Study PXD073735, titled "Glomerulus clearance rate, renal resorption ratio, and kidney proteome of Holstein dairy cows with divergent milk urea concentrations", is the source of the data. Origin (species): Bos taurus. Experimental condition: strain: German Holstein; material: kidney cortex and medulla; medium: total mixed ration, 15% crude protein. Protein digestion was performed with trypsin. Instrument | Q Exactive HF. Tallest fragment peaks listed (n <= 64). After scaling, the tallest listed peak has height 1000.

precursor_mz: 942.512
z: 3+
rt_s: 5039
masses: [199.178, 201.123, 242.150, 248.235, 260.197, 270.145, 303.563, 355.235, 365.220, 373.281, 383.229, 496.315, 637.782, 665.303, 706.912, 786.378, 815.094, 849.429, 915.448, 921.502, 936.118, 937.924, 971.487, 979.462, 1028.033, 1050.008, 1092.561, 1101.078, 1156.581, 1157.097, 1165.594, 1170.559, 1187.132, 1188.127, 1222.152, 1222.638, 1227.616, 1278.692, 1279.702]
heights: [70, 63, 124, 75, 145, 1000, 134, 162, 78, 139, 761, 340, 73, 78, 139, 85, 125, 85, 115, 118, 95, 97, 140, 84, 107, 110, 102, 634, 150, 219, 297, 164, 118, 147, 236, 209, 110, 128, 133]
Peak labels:
242.150,a2
260.197,y2
270.145,b2
355.235,a3
365.220,b3-H2O
373.281,y3
383.229,b3
496.315,b4
706.912,y12++
921.502,y15++
1050.008,b17++
1092.561,y18-NH3++
1101.078,y18++
1156.581,y19-H2O++
1157.097,y19-NH3++
1165.594,y19++
1170.559,b19++
1222.152,y20++
1278.692,y21++
Proposed sequence: (fo)-LQLLEPFDKWDGRDLEDLQILIK (40%)